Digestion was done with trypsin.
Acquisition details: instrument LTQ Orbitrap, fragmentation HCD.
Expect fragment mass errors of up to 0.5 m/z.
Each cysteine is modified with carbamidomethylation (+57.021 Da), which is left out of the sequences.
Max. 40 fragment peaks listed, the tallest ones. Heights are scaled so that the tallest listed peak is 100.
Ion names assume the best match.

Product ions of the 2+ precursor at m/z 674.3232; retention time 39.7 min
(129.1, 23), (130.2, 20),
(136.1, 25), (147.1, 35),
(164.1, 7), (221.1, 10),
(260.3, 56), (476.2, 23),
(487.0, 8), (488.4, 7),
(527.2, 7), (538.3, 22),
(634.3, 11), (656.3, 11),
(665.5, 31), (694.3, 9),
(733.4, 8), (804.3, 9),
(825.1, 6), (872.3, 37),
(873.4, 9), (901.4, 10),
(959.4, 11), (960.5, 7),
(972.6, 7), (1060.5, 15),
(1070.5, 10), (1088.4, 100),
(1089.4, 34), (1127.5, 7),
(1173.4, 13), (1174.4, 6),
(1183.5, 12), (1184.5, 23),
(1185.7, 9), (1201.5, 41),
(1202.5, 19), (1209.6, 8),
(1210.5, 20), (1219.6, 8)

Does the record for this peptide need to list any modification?
The answer is no.

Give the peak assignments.
147.1 [y1 +Q]; 260.3 [y2 +L]; 476.2 [y4 +SE]; 872.3 [b7]; 959.4 [b8 +S]; 1088.4 [b9 +E]; 1201.5 [b10 +L]; 129.1 [y1-H2O]; 1070.5 [b9-H2O]; 1183.5 [b10-H2O]; 1184.5 [b10-NH3]; 1060.5 [a9]; 1173.4 [a10]; 665.5 [p-H2O++]; 960.5 [b8 13C]; 1202.5 [b10 13C]

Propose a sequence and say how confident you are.
1) EETDRQISELQ | 0.99

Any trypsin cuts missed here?
missed=1; after R5.

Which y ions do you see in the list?
y1, y2 and y4.